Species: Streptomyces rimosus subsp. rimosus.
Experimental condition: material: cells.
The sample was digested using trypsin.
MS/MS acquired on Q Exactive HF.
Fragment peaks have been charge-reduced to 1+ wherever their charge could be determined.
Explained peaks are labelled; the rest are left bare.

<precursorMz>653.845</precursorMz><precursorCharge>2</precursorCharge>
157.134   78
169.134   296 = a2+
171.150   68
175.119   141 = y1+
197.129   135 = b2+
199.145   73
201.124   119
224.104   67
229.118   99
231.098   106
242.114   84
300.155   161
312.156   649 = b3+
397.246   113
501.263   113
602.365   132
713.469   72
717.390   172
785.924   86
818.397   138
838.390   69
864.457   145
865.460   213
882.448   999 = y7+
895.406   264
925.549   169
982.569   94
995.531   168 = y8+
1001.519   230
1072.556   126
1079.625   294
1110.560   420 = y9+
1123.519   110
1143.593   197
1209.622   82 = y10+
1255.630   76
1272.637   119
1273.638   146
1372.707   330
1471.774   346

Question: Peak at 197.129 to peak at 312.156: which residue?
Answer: Difference 115.027, in line with aspartate (D) (residue mass 115.027).

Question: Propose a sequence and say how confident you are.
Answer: PVDLPTYAFQR
Match probability: 0.99
Lower-ranked matches: none